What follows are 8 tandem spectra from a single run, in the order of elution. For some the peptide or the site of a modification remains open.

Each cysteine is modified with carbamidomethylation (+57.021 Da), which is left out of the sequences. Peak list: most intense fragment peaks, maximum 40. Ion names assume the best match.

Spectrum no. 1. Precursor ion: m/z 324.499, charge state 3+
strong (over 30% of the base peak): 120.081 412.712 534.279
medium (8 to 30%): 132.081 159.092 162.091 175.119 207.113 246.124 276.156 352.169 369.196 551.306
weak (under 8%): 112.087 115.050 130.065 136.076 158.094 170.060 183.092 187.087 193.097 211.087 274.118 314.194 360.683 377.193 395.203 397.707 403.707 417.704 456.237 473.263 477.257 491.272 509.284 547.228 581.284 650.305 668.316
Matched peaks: {"y1": 175.12, "y4": 551.31, "y4^2+": 276.16, "y5^2+": 369.20, "y6^2+": 412.71, "y1-NH3": 158.09, "y2-NH3": 314.19, "y3-NH3": 477.26, "y4-NH3": 534.28, "y5-NH3^2+": 360.68, "y6-H2O^2+": 403.71, "a2": 207.11, "int(SW-CO)": 246.12, "int(SW)": 274.12, "int(GYR)": 377.19, "immonium R-NH3": 112.09, "immonium F": 120.08, "immonium Y": 136.08, "immonium W": 159.09}
Possible sequences:
1) FSWGYRR: confident

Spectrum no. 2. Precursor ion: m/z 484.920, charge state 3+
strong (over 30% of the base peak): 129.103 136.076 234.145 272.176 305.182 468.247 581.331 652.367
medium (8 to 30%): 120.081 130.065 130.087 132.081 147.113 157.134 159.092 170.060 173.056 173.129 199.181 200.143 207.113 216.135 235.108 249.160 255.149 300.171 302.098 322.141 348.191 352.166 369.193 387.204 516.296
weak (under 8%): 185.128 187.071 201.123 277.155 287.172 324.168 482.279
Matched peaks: {"y1": 147.11, "y2": 234.15, "y3": 305.18, "y4": 468.25, "y5": 581.33, "y6": 652.37, "b2": 300.17, "b3": 387.20, "y1-H2O": 129.10, "y1-NH3": 130.09, "y2-H2O": 216.14, "y3-H2O": 287.17, "b3-H2O": 369.19, "b4-H2O": 482.28, "a2": 272.18, "int(AI-CO)": 157.13, "int(N[Deamidated]G)": 173.06, "int(LS-CO)": 173.13, "int(AI)": 185.13, "int(GE)": 187.07, "int(LS)": 201.12, "int(YA-CO)": 207.11, "int(YA)": 235.11, "int(IY-CO)": 249.16, "int(IY)": 277.16, "int(N[Deamidated]GE)": 302.10, "int(YAS)": 322.14, "int(AIY)": 348.19, "immonium Y": 136.08, "immonium W": 159.09}
Possible sequences:
1) WLSIN[Deamidated]GEAIYASK: likely
2) WLSINGEAIYASK as its M+1 isotope: unlikely
The 1 Da shift has two readings: isotope or deamidation.

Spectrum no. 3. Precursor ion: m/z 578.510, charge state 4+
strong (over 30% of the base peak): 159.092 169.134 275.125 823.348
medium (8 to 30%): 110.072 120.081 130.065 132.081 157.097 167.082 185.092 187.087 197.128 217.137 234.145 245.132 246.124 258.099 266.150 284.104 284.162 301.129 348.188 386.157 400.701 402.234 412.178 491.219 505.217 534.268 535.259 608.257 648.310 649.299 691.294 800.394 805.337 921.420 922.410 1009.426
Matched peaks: {"y2": 234.15, "y3": 348.19, "y4": 534.27, "y5": 649.30, "y7": 922.41, "b2": 275.13, "b5": 608.26, "b7": 823.35, "b7^2+": 412.18, "b8": 1009.43, "b8^2+": 505.22, "b3-H2O": 386.16, "b6-H2O": 691.29, "b7-H2O": 805.34, "int(PS-CO)": 157.10, "int(PS-H2O)": 167.08, "int(PV-CO)": 169.13, "int(PS)": 185.09, "int(PV)": 197.13, "int(SPV-H2O)": 266.15, "int(SPV)": 284.16, "int(NW)": 301.13, "immonium H": 110.07, "immonium F": 120.08, "immonium W": 159.09}
Possible sequences:
1) HHEGFTNWPSPVSWN[Deamidated]WNSK: possible
2) HHEGFTNWPSPVSWNWNSK as its M+1 isotope: unlikely

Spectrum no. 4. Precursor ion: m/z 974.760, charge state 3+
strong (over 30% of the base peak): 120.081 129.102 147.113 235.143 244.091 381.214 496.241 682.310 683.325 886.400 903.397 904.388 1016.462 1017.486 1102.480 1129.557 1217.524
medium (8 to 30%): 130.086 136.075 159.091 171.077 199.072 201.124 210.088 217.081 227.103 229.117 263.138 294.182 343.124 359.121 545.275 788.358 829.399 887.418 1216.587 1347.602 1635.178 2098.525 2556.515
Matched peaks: {"y1": 147.11, "y2": 294.18, "y3": 381.21, "y4": 496.24, "y5": 682.31, "y6": 829.40, "y7": 886.40, "y9": 1102.48, "y10": 1217.52, "b5": 545.28, "b7": 788.36, "b8": 903.40, "b9": 1016.46, "b10": 1129.56, "b11": 1216.59, "y1-H2O": 129.10, "y1-NH3": 130.09, "int(SE-H2O)": 199.07, "int(LS)": 201.12, "int(SE)": 217.08, "int(DL)": 229.12, "int(NE)": 244.09, "int(NED)": 359.12, "immonium F": 120.08, "immonium W": 159.09}
Possible sequences:
1) KADMVNEDLLSDGTSEN[Deamidated]ESGFWDSFK: confident

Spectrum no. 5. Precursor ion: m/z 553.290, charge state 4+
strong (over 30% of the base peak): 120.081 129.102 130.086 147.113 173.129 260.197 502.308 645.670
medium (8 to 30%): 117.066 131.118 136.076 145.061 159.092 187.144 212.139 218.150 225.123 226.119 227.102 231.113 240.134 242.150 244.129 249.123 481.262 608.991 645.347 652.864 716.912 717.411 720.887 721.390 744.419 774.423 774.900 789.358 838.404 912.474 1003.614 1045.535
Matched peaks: {"y1": 147.11, "y2": 260.20, "y8": 1003.61, "y8^2+": 502.31, "y10^2+": 652.86, "y11^2+": 716.91, "y12^2+": 774.42, "y14^2+": 912.47, "b2": 145.06, "y1-H2O": 129.10, "y1-NH3": 130.09, "b3-H2O": 240.13, "a2": 117.07, "int(LQ)": 242.15, "int(DK)": 244.13, "immonium F": 120.08, "immonium W": 159.09, "y11^2+ M+1": 717.41}
Possible sequences:
1) GSLQFEDKWDFMRPIVLK as its M+1 isotope: likely
2) GSLQ[Deamidated]FEDKWDFMRPIVLK: unlikely
The 1 Da shift has two readings: isotope or deamidation.

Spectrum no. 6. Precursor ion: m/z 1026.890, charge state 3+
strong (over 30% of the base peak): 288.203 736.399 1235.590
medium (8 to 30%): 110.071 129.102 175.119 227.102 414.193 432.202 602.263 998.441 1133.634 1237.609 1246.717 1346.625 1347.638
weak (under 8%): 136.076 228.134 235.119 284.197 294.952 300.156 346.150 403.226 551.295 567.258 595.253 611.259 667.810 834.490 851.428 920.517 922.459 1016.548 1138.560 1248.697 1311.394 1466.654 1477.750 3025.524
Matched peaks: {"y1": 175.12, "y2": 288.20, "y3": 403.23, "y6": 736.40, "y7": 851.43, "y8": 922.46, "y11": 1235.59, "b3": 284.20, "b9": 920.52, "b11": 1133.63, "b12": 1246.72, "y12-NH3": 1346.63, "b10-H2O": 1016.55, "int(LN)": 228.13, "int(GIE)": 300.16, "immonium H": 110.07, "immonium Y": 136.08, "y12-NH3 M+1": 1347.64}
Possible sequences:
1) LGIEGLSLHNVLKLNIQPSEADYAVDIR as its M+1 isotope: likely
2) LGIEGLSLHNVLKLN[Deamidated]IQPSEADYAVDIR: unlikely

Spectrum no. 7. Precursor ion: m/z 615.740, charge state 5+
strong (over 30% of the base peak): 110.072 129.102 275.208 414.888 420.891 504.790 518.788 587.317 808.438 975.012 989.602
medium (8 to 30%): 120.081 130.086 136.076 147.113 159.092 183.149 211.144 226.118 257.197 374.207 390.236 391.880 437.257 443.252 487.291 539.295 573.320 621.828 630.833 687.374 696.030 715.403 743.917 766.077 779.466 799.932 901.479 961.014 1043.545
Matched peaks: {"y1": 147.11, "y2": 275.21, "y3": 390.24, "y6": 779.47, "y8": 989.60, "b7^2+": 437.26, "b8^2+": 518.79, "b9^2+": 587.32, "b9^3+": 391.88, "b10^2+": 630.83, "b10^3+": 420.89, "b11^2+": 687.37, "b12^2+": 743.92, "b13^2+": 808.44, "b13^3+": 539.30, "b14^2+": 901.48, "b15^2+": 975.01, "b16^2+": 1043.55, "b16^3+": 696.03, "b18^3+": 766.08, "y1-H2O": 129.10, "y1-NH3": 130.09, "y2-H2O": 257.20, "b10-H2O^2+": 621.83, "b13-NH3^2+": 799.93, "int(PL-CO)": 183.15, "int(PL)": 211.14, "int(PLY)": 374.21, "int(SLLE)": 443.25, "int(PLYL)": 487.29, "int(PLYLLD)": 715.40, "immonium H": 110.07, "immonium F": 120.08, "immonium Y": 136.08, "immonium W": 159.09}
Possible sequences:
1) RNIRYGLYHSLLEWFHPLYLLDKK: confident

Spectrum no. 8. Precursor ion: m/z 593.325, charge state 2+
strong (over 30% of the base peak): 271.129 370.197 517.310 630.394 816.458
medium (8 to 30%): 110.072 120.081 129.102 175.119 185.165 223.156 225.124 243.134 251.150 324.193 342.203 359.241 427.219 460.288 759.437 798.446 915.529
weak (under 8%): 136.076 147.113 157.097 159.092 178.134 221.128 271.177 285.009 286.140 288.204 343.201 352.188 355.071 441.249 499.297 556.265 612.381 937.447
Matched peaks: {"y1": 175.12, "y2": 288.20, "y3": 359.24, "y4": 460.29, "y5": 517.31, "y6": 630.39, "y7": 759.44, "y8": 816.46, "y9": 915.53, "b2": 271.13, "b3": 370.20, "b4": 427.22, "b5": 556.27, "y2-NH3": 271.18, "y5-H2O": 499.30, "y6-H2O": 612.38, "y8-H2O": 798.45, "b3-H2O": 352.19, "a2": 243.13, "a3": 342.20, "int(VG-CO)": 129.10, "int(VG)": 157.10, "int(VGE)": 286.14}
Possible sequences:
1) [Acetyl]-DLVGELGTALR: confident

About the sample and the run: This sample is of Homo sapiens origin. Protease for the digest: trypsin. The technique used to fragment the peptides was HCD.